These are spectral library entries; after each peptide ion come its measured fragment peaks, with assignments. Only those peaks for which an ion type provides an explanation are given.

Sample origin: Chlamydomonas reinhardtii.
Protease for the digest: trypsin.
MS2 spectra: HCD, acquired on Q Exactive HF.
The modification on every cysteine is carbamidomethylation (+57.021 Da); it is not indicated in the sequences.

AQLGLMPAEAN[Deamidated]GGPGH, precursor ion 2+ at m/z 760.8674
1. m/z:200.104 intensity:100 id:b2+
2. m/z:907.388 intensity:58 id:y10+
3. m/z:424.192 intensity:42 id:y5+
4. m/z:110.072 intensity:42 id:immonium H
5. m/z:156.077 intensity:34 id:y1+
6. m/z:539.219 intensity:27 id:y6+
7. m/z:367.171 intensity:19 id:y4+
8. m/z:310.150 intensity:19 id:y3+
9. m/z:370.209 intensity:18 id:b4+
10. m/z:610.251 intensity:17 id:y7+
11. m/z:183.078 intensity:16 id:b2-NH3+
Confidence: probable

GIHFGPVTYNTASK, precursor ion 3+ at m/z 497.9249
1. m/z:136.076 intensity:100 id:immonium Y
2. m/z:120.081 intensity:84 id:immonium F
3. m/z:110.072 intensity:42 id:immonium H
4. m/z:520.274 intensity:30 id:y5+
5. m/z:129.102 intensity:29 id:y1-H2O+
6. m/z:512.262 intensity:27 id:b5+
7. m/z:305.156 intensity:24 id:b6++
8. m/z:683.338 intensity:24 id:y6+
9. m/z:234.146 intensity:22 id:y2+
10. m/z:308.171 intensity:21 id:b3+
11. m/z:784.382 intensity:21 id:y7+
12. m/z:406.230 intensity:17 id:y4+
13. m/z:147.113 intensity:16 id:y1+
14. m/z:143.118 intensity:11 id:a2+
15. m/z:290.160 intensity:11 id:b3-H2O+
16. m/z:130.086 intensity:9 id:y1-NH3+
17. m/z:708.381 intensity:8 id:b7+
18. m/z:503.244 intensity:7 id:y5-NH3+
19. m/z:455.237 intensity:7 id:b4+
Confidence: secure

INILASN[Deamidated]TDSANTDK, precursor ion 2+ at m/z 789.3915
1. m/z:228.134 intensity:100 id:b2+
2. m/z:341.218 intensity:36 id:b3+
3. m/z:1053.427 intensity:22 id:y10+
4. m/z:1124.476 intensity:21 id:y11+
5. m/z:1237.546 intensity:14 id:y12+
6. m/z:200.139 intensity:14 id:a2+
7. m/z:851.379 intensity:12 id:y8+
8. m/z:635.301 intensity:11 id:y6+
9. m/z:477.228 intensity:9 id:y4+
10. m/z:966.392 intensity:8 id:y9+
11. m/z:412.252 intensity:5 id:internal NILA
12. m/z:211.108 intensity:5 id:b2-NH3+
13. m/z:227.175 intensity:5 id:internal IL
14. m/z:147.112 intensity:5 id:y1+
15. m/z:199.180 intensity:4 id:internal IL-CO
16. m/z:750.324 intensity:4 id:y7+
17. m/z:548.267 intensity:3 id:y5+
18. m/z:1106.455 intensity:3 id:y11-H2O+
19. m/z:129.102 intensity:3 id:y1-H2O+
20. m/z:531.236 intensity:2 id:y5-NH3+
Confidence: secure

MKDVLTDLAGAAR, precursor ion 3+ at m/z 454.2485
1. m/z:374.215 intensity:100 id:y4+
2. m/z:445.252 intensity:78 id:y5+
3. m/z:175.119 intensity:33 id:y1+
4. m/z:803.400 intensity:21 id:b7+
5. m/z:558.336 intensity:15 id:y6+
6. m/z:104.053 intensity:11 id:immonium M
7. m/z:673.362 intensity:11 id:y7+
8. m/z:229.129 intensity:10 id:y2-NH3+
9. m/z:375.168 intensity:10 id:b3+
10. m/z:317.193 intensity:9 id:y3+
11. m/z:158.092 intensity:8 id:y1-NH3+
12. m/z:246.156 intensity:7 id:y2+
13. m/z:200.103 intensity:7 id:internal AGA
14. m/z:129.066 intensity:7 id:internal AG
15. m/z:474.238 intensity:7 id:b4+
16. m/z:328.188 intensity:6 id:internal DVL
17. m/z:217.082 intensity:6 id:internal TD
18. m/z:357.189 intensity:6 id:y4-NH3+
19. m/z:187.108 intensity:6 id:internal DV-CO
20. m/z:157.134 intensity:5 id:internal LA-CO
21. m/z:587.318 intensity:5 id:b5+
22. m/z:775.398 intensity:5 id:a7+
23. m/z:785.384 intensity:5 id:b7-H2O+
24. m/z:101.072 intensity:4 id:internal AG-CO
25. m/z:215.139 intensity:4 id:internal LT
26. m/z:197.129 intensity:4 id:internal LT-H2O
27. m/z:215.103 intensity:3 id:internal DV
28. m/z:260.141 intensity:3 id:b2+
29. m/z:330.165 intensity:3 id:internal LTD
30. m/z:185.128 intensity:3 id:internal LA
31. m/z:312.156 intensity:3 id:internal LTD-H2O
Confidence: secure

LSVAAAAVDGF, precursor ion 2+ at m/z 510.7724
1. m/z:120.081 intensity:100 id:immonium F
2. m/z:166.086 intensity:50 id:y1+
3. m/z:223.107 intensity:19 id:y2+
4. m/z:214.118 intensity:12 id:internal AAA
5. m/z:286.139 intensity:10 id:internal AVD
6. m/z:282.181 intensity:7 id:b3-H2O+
7. m/z:285.156 intensity:7 id:internal AAAA
8. m/z:320.124 intensity:6 id:y3-H2O+
9. m/z:338.133 intensity:6 id:y3+
10. m/z:201.124 intensity:6 id:b2+
11. m/z:240.134 intensity:5 id:internal SVA-H2O
12. m/z:242.150 intensity:5 id:internal VAA
13. m/z:173.128 intensity:5 id:a2+
14. m/z:329.180 intensity:4 id:internal SVAA
15. m/z:495.295 intensity:4 id:b6-H2O+
16. m/z:313.188 intensity:4 id:internal VAAA
17. m/z:183.113 intensity:3 id:b2-H2O+
18. m/z:353.216 intensity:3 id:b4-H2O+
19. m/z:258.146 intensity:3 id:internal SVA
20. m/z:371.228 intensity:3 id:b4+
21. m/z:566.325 intensity:2 id:b7-H2O+
Confidence: secure

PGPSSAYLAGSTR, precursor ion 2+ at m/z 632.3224
1. m/z:925.476 intensity:100 id:y9+
2. m/z:491.256 intensity:99 id:y5+
3. m/z:767.407 intensity:94 id:y7+
4. m/z:604.340 intensity:90 id:y6+
5. m/z:1166.583 intensity:86 id:y12+
6. m/z:155.081 intensity:85 id:b2+
7. m/z:175.119 intensity:85 id:y1+
8. m/z:1012.510 intensity:78 id:y10+
9. m/z:838.437 intensity:58 id:y8+
10. m/z:555.284 intensity:44 id:y11++
11. m/z:420.220 intensity:43 id:y4+
12. m/z:127.087 intensity:38 id:a2+
13. m/z:136.075 intensity:38 id:immonium Y
14. m/z:321.156 intensity:37 id:b4-H2O+
15. m/z:185.092 intensity:34 id:internal PS
16. m/z:157.097 intensity:29 id:internal PS-CO
17. m/z:1109.556 intensity:25 id:y11+
18. m/z:994.503 intensity:21 id:y10-H2O+
19. m/z:158.093 intensity:20 id:y1-NH3+
20. m/z:259.138 intensity:13 id:y2-NH3+
Confidence: secure